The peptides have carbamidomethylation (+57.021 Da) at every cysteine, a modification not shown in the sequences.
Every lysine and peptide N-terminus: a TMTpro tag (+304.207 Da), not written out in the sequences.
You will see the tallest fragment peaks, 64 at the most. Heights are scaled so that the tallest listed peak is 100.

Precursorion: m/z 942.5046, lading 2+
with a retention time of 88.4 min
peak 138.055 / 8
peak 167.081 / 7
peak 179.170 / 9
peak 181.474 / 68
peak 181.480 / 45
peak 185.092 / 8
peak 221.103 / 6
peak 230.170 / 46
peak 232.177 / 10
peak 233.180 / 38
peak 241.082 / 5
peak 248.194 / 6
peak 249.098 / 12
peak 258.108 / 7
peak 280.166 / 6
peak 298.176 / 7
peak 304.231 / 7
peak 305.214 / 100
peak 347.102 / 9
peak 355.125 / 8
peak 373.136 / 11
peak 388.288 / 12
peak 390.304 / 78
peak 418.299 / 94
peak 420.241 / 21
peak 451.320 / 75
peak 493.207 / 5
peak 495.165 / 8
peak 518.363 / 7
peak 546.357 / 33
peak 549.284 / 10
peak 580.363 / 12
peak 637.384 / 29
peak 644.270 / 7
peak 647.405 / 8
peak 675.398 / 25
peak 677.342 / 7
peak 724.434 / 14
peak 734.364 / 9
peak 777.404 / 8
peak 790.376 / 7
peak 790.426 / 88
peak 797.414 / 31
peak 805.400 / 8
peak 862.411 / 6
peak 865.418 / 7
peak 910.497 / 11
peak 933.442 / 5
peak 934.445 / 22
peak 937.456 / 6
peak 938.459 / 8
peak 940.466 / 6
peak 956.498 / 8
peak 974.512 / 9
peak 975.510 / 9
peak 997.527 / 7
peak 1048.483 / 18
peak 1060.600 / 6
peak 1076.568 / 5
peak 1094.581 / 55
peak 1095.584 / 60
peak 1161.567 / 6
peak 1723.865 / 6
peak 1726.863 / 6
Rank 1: IQEDPSLCGEK
Estimated probability: 99%
Mods: only the fixed ones
Calculated monoisotopic mass: 1882.9956 Da
Mass error: -0.5 ppm
Matched intensity: 63%
Species: Mus musculus
Observed mass: 1882.995 Da
Labelled peaks:
tag ion: 305.214
b1: 418.299
b4: 790.426
a1: 390.304
y1: 451.320
y7 M+1: 1095.584
y7: 1094.581
b2: 546.357
y4: 797.414
y3: 637.384
b3: 675.398
y2: 580.363
internal QED: 373.136
y5: 910.497
b6 M+1: 975.510
internal CGE: 347.102
b6: 974.512
a3: 647.405
internal QED-18: 355.125
b6-18: 956.498
internal PS: 185.092
a2: 518.363
internal PSLCGE: 644.270
internal PSL: 298.176
internal PS-18: 167.081
internal QE: 258.108
y6: 997.527
internal PSL-18: 280.166
y7-18: 1076.568

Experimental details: The study's record names Homo sapiens and Mus musculus. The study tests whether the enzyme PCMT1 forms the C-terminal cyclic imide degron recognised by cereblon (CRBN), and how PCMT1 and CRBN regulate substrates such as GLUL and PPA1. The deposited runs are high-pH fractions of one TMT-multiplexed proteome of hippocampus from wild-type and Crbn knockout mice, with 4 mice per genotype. Sample conditions: run type: fraction series; material: hippocampus; tmt channels: wild type and Crbn knockout mice (4 each); fraction: 14. Proteins were cut into peptides with trypsin. Acquisition details: instrument Orbitrap Eclipse, fragmentation HCD.